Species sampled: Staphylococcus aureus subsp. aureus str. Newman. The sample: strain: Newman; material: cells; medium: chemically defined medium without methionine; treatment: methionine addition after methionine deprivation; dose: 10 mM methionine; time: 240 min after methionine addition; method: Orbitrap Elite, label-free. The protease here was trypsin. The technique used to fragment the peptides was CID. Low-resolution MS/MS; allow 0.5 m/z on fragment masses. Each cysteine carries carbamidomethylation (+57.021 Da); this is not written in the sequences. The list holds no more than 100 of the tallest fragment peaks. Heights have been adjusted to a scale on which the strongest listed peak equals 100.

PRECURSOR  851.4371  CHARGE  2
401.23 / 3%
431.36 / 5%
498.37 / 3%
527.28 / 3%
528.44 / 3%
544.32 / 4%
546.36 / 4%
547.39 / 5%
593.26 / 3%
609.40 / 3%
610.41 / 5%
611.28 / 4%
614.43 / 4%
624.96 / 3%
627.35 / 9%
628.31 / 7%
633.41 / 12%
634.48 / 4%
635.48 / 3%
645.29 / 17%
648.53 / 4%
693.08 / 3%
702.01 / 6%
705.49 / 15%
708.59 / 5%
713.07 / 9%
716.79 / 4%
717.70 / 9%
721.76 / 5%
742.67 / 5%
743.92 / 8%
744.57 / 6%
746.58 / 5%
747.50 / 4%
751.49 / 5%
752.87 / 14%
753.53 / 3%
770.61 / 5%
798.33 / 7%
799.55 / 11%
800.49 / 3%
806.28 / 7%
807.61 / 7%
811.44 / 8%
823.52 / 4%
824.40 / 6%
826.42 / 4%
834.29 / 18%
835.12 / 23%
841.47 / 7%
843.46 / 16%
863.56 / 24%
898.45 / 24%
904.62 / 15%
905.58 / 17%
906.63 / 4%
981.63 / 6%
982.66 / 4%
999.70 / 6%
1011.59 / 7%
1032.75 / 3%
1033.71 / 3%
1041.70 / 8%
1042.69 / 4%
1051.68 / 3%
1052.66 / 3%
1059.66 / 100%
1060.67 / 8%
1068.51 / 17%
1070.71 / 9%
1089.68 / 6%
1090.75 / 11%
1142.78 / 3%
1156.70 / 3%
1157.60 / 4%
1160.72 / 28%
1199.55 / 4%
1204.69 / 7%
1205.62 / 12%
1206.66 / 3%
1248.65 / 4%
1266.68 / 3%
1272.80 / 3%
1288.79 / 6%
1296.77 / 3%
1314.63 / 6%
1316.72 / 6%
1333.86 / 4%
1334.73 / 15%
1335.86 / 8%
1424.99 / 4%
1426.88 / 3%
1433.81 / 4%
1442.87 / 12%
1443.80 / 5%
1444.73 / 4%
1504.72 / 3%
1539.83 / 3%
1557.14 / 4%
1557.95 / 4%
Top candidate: VVAVEDGQGTLSDAVNK [strong]
Molecular formula: C71H120N20O28 | Calculated mass: 1700.8581 Da | Intensity explained: 9% | Backbone bonds with an ion: 7 of 16 | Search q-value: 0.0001 | Protein match: Tryptophan synthase beta chain (trpB, A6QGS4) | Species: Staphylococcus aureus | Measured neutral mass: 1700.860 Da
Peaks accounted for:
  431.36 y4
  498.37 b5
  546.36 y5
  633.41 y6
  634.48 y6 isotope
  746.58 y7
  798.33 b8
  904.62 y9
  1051.68 b11-H2O
  1089.68 y11
  1156.70 b12
  1204.69 y12